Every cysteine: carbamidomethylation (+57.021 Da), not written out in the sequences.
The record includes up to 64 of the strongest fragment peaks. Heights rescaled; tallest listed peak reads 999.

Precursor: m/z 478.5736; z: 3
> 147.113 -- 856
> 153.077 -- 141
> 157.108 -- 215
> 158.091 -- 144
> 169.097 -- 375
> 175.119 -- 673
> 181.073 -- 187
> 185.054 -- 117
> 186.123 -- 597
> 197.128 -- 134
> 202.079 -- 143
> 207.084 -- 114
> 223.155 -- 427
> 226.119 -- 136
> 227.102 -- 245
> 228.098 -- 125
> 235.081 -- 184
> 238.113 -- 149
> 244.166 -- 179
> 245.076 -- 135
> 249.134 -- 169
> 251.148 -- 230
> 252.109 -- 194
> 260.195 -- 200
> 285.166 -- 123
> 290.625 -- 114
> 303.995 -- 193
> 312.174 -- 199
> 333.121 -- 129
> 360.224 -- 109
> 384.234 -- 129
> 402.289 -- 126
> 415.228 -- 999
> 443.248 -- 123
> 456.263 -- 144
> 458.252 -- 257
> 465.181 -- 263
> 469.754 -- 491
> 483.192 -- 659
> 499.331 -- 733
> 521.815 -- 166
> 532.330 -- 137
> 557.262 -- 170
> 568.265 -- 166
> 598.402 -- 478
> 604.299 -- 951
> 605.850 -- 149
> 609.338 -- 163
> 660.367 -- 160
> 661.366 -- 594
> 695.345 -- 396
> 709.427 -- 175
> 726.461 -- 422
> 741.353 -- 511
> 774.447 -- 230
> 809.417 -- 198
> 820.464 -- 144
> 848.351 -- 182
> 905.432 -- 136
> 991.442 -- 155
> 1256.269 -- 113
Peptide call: RMLGKDEDENVK, 90%
Modified residues: none
Molecular formula: C58H100N18O22S
Explained intensity: 15%
Bond coverage: 5 of 11
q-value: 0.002
From protein: Nucleolar protein 14 (NOP14, P78316)
Species: Homo sapiens
Explained peaks:
147.113: y1
360.224: y3
604.299: y5
848.351: y7
458.252: b4
285.166: b5-NH3 2+

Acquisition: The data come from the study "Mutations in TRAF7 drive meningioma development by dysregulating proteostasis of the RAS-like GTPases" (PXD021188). The sample derives from Homo sapiens. Conditions of this sample: material: primary meningeal cells; extract: tryptic digest, total proteome. Protease for the digest: trypsin. Recorded on Q Exactive HF.